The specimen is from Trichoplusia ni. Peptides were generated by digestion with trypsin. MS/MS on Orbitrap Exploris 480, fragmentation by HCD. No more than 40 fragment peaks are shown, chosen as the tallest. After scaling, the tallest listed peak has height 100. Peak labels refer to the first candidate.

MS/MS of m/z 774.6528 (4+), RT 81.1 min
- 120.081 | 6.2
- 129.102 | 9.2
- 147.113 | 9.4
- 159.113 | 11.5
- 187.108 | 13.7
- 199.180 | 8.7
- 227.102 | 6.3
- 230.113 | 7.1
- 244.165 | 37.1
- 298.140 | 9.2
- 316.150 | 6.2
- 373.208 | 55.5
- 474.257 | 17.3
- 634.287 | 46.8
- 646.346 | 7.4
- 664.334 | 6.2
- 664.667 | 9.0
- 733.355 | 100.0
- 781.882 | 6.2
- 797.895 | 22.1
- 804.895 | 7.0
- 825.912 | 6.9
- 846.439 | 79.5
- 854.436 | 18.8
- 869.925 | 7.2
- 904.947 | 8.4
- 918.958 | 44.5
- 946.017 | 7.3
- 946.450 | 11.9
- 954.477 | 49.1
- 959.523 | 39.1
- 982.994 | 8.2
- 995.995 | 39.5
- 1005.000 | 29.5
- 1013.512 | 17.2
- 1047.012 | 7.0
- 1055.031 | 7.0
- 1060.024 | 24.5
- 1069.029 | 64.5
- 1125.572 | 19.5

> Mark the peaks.
y1 +K = 147.113, y3 +PE = 373.208, y4 +T = 474.257, y5 +C(cam) = 634.287, y6 +V = 733.355, y7 +I = 846.439, y8 +L = 959.523, b2 +VS = 187.108, b3 +E = 316.150, b14++ = 797.895, b15++ +I = 854.436, b16++ +E = 918.958, b17++ +A = 954.477, b18++ +T = 1005.000, b19++ +Q = 1069.029, b20++ +L = 1125.572, y1-H2O = 129.102, b3-H2O = 298.140, b18-H2O++ = 995.995, b19-H2O++ = 1060.024, a2 = 159.113, int. PE = 227.102, int. TQ = 230.113

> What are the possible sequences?
VSELTGDHQLTREQIEATQLIVC(cam)TPEK
Confidence: 90%
Competing matches: none close

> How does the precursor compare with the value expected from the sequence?
The theoretical m/z is 774.6474, which gives an error of +7.0 ppm.

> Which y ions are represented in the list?
y1, y3, y4, y5, y6, y7 and y8.

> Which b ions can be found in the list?
b2, b3, b14, b15, b16, b17, b18, b19 and b20.

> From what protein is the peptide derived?
U5 small nuclear ribonucleoprotein 200 kDa helicase (LOC113505650, A0A7E5WTU0), residues 569 to 595.